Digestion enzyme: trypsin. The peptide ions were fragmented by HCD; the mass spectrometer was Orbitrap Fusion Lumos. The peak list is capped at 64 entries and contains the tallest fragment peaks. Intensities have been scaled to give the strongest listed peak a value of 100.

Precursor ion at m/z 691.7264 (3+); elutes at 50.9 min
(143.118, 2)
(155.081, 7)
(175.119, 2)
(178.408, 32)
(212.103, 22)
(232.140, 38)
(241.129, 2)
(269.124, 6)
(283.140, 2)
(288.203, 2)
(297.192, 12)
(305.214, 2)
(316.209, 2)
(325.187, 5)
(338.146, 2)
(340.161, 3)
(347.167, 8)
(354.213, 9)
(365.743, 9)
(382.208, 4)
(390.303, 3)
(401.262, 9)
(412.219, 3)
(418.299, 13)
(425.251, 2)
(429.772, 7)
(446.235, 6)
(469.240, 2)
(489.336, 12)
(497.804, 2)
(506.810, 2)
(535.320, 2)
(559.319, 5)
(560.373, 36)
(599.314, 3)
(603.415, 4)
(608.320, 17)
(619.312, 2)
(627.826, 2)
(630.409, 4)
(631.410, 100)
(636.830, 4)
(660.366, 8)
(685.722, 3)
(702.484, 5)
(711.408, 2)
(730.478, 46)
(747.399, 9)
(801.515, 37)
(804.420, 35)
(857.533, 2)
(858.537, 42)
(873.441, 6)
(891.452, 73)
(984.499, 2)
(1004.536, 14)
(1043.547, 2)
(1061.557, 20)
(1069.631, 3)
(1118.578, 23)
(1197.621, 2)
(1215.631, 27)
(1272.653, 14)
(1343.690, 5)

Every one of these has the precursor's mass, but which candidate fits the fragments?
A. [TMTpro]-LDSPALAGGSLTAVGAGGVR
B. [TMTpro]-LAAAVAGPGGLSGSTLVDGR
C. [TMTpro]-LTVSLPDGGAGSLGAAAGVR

(B)

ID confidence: 0.99
Assignments:
631.41 → b4
891.45 → y9
730.48 → b5
858.54 → b7
232.14 → y2
801.52 → b6
560.37 → b3
804.42 → y8
1215.63 → y13
1118.58 → y12
212.10 → GPG internal
1061.56 → y11
608.32 → y13²⁺
1272.65 → y14
1004.54 → y10
418.30 → b1
489.34 → b2
747.40 → y7
347.17 → y3
660.37 → y6
155.08 → GP internal
269.12 → GPGG internal
873.44 → y9-H2O
446.24 → y4
325.19 → VAGP internal
1343.69 → y15
559.32 → y5
702.48 → a5
603.42 → a4
636.83 → y14²⁺
390.30 → a1
599.31 → y13-H2O²⁺
412.22 → PGGLS internal
1069.63 → b10
685.72 → precursor-H2O³⁺
283.14 → AGPG internal
469.24 → PGGLSG internal
175.12 → y1
627.83 → y14-H2O²⁺
305.21 → whole tag
1197.62 → y13-H2O
1043.55 → y11-H2O